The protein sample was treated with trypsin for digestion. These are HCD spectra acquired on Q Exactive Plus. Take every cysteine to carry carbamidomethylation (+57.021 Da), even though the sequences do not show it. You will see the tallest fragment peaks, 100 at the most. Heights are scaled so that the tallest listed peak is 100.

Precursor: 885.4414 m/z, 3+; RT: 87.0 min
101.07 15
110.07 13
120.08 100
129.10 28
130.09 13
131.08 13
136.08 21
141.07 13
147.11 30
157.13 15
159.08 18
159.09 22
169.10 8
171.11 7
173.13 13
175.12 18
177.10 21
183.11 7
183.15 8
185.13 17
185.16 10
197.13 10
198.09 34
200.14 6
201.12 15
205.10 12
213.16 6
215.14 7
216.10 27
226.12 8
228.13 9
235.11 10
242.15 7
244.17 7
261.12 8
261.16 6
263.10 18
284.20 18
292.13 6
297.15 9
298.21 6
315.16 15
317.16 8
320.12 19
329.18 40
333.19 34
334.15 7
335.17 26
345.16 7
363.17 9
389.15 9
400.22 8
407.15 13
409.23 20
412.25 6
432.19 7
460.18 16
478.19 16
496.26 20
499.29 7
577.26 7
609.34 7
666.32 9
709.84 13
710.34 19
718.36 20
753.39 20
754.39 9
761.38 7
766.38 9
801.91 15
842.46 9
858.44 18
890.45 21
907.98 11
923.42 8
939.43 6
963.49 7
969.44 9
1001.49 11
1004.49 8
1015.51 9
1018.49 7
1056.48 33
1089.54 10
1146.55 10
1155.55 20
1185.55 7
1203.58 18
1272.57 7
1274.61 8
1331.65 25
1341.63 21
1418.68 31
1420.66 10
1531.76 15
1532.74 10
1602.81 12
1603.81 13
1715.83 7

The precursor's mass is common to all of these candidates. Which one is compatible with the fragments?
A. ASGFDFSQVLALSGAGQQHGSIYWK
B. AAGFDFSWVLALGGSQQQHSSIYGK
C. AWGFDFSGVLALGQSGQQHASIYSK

Result: A, ASGFDFSQVLALSGAGQQHGSIYWK. How many b and y ions does each candidate match? 24 for A, 1 for B and 1 for C.

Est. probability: 99%
What each peak is: 147.11 (y1); 333.19 (y2); 496.26 (y3); 609.34 (y4); 753.39 (y6); 890.45 (y7); 1203.58 (y10); 1274.61 (y11); 1331.65 (y12); 666.32 (y12^2); 1418.68 (y13); 709.84 (y13^2); 1531.76 (y14); 766.38 (y14^2); 1602.81 (y15); 801.91 (y15^2); 858.44 (y16^2); 907.98 (y17^2); 1015.51 (y19^2); 159.08 (b2); 216.10 (b3); 363.17 (b4); 478.19 (b5); 939.43 (b9); 129.10 (y1-H2O); 130.09 (y1-NH3); 1001.49 (y8-NH3); 963.49 (y18-NH3^2); 141.07 (b2-H2O); 198.09 (b3-H2O); 345.16 (b4-H2O); 460.18 (b5-H2O); 131.08 (a2); 335.17 (a4); 157.13 (internal LA-CO); 173.13 (internal LS-CO); 177.10 (internal GF-CO); 183.11 (internal LS-H2O); 185.13 (internal LA); 185.16 (internal VL-CO); 200.14 (internal QV-CO); 201.12 (internal LS); 205.10 (internal GF); 213.16 (internal VL); 228.13 (internal QV); 235.11 (internal FS); 263.10 (internal FD); 284.20 (internal VLA); 292.13 (internal SGF); 297.15 (internal SQV-H2O); 298.21 (internal LAL); 315.16 (internal SQV); 320.12 (internal GFD); 329.18 (internal ALSG); 407.15 (internal SGFD); 412.25 (internal QVLA); 101.07 (imm(Q)); 110.07 (imm(H)); 120.08 (imm(F)); 136.08 (imm(Y)); 159.09 (imm(W)); 710.34 (y13^2 iso1); 1603.81 (y15 iso1)